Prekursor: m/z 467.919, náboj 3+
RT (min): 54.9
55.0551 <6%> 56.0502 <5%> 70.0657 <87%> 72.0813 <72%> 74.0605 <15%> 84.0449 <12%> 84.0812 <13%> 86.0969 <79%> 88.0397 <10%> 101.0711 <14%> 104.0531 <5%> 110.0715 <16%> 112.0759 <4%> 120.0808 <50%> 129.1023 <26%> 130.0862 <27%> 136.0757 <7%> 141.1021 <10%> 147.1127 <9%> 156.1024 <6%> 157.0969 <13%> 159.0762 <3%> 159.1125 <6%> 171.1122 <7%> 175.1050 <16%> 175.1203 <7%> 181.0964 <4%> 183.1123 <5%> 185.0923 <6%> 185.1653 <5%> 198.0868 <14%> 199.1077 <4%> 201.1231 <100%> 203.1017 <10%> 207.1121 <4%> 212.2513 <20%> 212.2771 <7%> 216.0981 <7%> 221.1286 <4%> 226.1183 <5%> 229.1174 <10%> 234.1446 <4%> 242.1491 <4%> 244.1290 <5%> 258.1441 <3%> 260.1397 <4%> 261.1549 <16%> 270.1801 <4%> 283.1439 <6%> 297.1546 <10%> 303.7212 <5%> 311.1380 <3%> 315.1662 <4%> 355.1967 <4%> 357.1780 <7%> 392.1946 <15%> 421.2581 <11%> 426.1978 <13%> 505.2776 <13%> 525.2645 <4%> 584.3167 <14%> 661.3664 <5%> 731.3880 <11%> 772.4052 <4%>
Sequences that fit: {"DIQSVPTGVLMNK": 0.99}
Modified residues: none; Formula: C60H104N16O20S; Intensity explained: 71%; Cleavages seen: 7 of 12; Protein match: Amino acid ABC transporter substrate-binding protein (FTRO_0041350, A0A3F3H1B6); Observed mass: 1400.735 Da; Residues the ladder does not order: D1-I2, S4-T7, G8-V9
Identified fragments: 70.0657 [immonium P]; 72.0813 [immonium V]; 74.0605 [y1++]; 84.0449 [immonium Q-NH3]; 84.0812 [immonium K-NH3]; 86.0969 [immonium L/I]; 88.0397 [a1]; 101.0711 [immonium Q]; 104.0531 [immonium M]; 129.1023 [y1-H2O]; 130.0862 [y1-NH3]; 147.1127 [y1]; 157.0969 [int(GV)]; 159.0762 [int(TG)]; 171.1122 [int(PT-CO)]; 181.0964 [int(PT-H2O)]; 198.0868 [int(QS-H2O)]; 199.1077 [int(PT)]; 201.1231 [a2]; 216.0981 [int(QS)]; 229.1174 [b2]; 242.1491 [int(IQ)]; 244.1290 [y2-NH3]; 258.1441 [int(TGV)]; 261.1549 [y2]; 270.1801 [int(GVL)]; 297.1546 [int(QSV-H2O)]; 315.1662 [int(QSV)]; 355.1967 [int(VPTG)]; 357.1780 [b3]; 392.1946 [y3]; 426.1978 [b4-H2O]; 505.2776 [y4]; 525.2645 [b5-H2O]; 661.3664 [y6]

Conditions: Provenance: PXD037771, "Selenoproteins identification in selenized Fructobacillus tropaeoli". The sample was taken from Fructobacillus tropaeoli. Sample details: strain: CRL 2034; material: cell-free extract; medium: MRSf; time: 24 h growth; extract: size-exclusion chromatography selenium peak fraction, trypsin digest. Proteins were proteolysed with trypsin. Recorded with HCD fragmentation (instrument: Q Exactive HF).